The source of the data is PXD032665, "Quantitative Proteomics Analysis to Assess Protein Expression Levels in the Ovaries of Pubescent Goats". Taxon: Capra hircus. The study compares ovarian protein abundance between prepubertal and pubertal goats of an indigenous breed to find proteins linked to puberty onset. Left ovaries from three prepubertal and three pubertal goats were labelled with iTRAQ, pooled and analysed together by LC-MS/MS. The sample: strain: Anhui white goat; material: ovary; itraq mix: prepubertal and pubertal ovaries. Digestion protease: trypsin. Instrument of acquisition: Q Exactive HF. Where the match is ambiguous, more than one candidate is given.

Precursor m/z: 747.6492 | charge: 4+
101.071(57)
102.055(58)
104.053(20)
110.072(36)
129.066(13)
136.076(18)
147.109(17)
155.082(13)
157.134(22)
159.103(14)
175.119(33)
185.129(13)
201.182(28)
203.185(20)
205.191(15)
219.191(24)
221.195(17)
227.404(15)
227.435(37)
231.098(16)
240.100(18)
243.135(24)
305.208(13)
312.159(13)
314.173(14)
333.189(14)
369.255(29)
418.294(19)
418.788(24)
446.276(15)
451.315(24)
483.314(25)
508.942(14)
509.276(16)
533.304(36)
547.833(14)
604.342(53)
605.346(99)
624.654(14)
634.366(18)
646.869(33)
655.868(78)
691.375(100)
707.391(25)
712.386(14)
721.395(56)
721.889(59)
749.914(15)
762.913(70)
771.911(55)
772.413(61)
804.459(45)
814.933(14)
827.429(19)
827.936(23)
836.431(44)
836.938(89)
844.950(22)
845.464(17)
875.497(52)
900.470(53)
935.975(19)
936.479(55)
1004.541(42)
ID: (itraq8)-K(itraq8)VEEDTMTEQALEALSASLGTR
Conf.: confident, 99%
Chemical formula: C112[13C]14H215N33[15N]2O45S; Calculated monoisotopic mass: 2986.5742 Da; Mass error: -2.2 ppm; Share of listed intensity explained: 70%; Bonds covered: 20 of 21; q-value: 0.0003; Precursor neutral mass: 2986.568 Da
Fragment annotation:
y_7 691.375
b_5^2 605.346
b_9^2 iso1 836.938
b_6^2 655.868
b_8-18^2 762.913
b_8^2 iso1 772.413
E immonium 102.055
Q immonium 101.071
b_7^2 721.395
b_8^2 771.911
b_10^2 900.470
y_6 604.342
y_9 875.497
y_8 804.459
b_9^2 836.431
y_10 1004.541
y_5 533.304
b_6-18^2 646.869
y_1 175.119
b_1^2 369.255
b_3^2 483.314
int(LE) 243.135
b_2^2 418.788
b_9-17^2 827.936
int(AL-28) 157.134
M immonium 104.053
b_9-18^2 827.429
b_11^2 935.975
int(TE) 231.098
y_4 446.276
b_7-18^2 712.386
y_3 333.189
b_4^2 547.833
int(ALE) 314.173
int(AL) 185.129